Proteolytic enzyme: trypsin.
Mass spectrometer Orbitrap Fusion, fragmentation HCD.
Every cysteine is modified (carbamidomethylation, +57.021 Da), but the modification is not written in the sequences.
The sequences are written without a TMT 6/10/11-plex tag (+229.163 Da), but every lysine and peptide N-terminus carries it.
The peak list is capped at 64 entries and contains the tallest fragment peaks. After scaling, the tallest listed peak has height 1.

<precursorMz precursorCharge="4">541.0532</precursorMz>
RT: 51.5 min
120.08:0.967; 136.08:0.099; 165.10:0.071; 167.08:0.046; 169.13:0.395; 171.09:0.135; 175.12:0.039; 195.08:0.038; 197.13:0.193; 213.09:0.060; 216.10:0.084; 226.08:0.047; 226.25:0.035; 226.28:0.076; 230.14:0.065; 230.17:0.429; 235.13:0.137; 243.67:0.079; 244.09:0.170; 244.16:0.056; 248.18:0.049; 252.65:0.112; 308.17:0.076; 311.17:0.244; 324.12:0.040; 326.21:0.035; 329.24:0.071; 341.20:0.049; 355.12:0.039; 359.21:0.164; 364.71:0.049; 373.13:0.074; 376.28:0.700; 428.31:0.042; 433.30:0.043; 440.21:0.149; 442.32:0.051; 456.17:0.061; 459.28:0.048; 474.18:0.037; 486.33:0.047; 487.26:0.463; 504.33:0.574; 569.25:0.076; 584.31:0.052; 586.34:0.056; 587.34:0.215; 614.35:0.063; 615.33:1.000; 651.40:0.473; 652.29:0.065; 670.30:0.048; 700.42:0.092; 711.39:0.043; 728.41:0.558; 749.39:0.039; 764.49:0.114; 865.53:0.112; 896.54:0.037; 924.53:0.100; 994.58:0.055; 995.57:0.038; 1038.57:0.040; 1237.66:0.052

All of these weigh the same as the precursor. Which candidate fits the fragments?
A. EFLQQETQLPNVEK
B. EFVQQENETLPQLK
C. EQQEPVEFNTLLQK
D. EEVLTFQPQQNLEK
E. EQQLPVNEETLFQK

E.

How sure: 99%
Peak annotations: [(376.28, "y(1)"), (504.33, "y(2)"), (651.40, "y(3)"), (326.21, "y(3)²⁺"), (764.49, "y(4)"), (865.53, "y(5)"), (994.58, "y(6)"), (1237.66, "y(8)"), (359.21, "b(1)"), (487.26, "b(2)"), (615.33, "b(3)"), (728.41, "b(4)"), (924.53, "b(6)"), (1038.57, "b(7)"), (244.16, "y(2)-NH3²⁺"), (711.39, "b(4)-NH3"), (459.28, "a(2)"), (587.34, "a(3)"), (700.42, "a(4)"), (896.54, "a(6)"), (169.13, "int PV-CO"), (197.13, "int PV"), (216.10, "int NE-CO"), (226.08, "int NE-H2O"), (244.09, "int NE"), (311.17, "int PVN"), (355.12, "int NEE-H2O"), (373.13, "int NEE"), (440.21, "int PVNE"), (474.18, "int NEET"), (569.25, "int PVNEE"), (670.30, "int PVNEET"), (120.08, "imm. F"), (230.17, "whole tag")]